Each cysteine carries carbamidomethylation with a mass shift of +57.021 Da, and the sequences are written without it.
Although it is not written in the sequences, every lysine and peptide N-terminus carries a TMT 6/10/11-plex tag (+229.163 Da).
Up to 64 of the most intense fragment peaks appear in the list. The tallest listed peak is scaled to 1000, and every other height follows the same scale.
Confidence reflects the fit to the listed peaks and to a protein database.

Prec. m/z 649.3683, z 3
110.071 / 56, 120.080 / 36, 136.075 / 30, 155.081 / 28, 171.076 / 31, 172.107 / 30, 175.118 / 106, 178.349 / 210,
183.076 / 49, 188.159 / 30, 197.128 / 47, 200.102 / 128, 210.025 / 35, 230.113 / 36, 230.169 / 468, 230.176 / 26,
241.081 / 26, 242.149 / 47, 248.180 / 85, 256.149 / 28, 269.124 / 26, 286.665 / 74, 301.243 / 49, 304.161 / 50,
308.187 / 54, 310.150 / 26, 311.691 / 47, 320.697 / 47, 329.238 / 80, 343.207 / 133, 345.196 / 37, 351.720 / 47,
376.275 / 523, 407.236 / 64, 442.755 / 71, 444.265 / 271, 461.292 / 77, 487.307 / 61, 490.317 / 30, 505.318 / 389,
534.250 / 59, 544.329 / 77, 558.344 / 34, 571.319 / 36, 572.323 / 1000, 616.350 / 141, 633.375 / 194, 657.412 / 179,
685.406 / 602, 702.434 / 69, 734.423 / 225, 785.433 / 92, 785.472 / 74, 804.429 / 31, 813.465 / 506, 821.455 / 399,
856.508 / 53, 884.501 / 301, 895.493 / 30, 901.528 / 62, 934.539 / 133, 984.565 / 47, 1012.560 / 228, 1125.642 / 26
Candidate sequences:
- VDQLQAQLSTQEK (confidence 99%)
Mods: only the fixed ones
Cleavages seen: 12 of 12
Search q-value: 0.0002
Protein: Calcium-binding and coiled-coil domain-containing protein 2 (CALCOCO2, Q13137)
Order taken from the database: none
Fragment ions: 572.323 (b3) | 685.406 (b4) | 376.275 (y1) | 813.465 (b5) | 230.169 (cleaved tag) | 821.455 (y5) | 505.318 (y2) | 884.501 (b6) | 444.265 (b2) | 1012.560 (b7) | 734.423 (y4) | 633.375 (y3) | 657.412 (a4) | 616.350 (y3-NH3) | 934.539 (y6) | 200.102 (internal QA) | 329.238 (b1) | 544.329 (a3) | 785.472 (a5) | 487.307 (y2-H2O) | 308.187 (y3-H2O^2) | 856.508 (a6) | 301.243 (a1) | 242.149 (internal QL) | 984.565 (a7) | 230.113 (internal TQ) | 804.429 (y5-NH3) | 172.107 (internal QA-CO) | 1125.642 (b8)

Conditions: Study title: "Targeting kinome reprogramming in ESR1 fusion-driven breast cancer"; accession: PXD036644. Species in the dataset: Homo sapiens and Mus musculus. Conditions of this sample: material: patient-derived xenograft tumor; clinical group: ER-positive breast cancer; fraction: 04. Proteolysis: trypsin. Fragmentation: HCD; instrument: LTQ Orbitrap.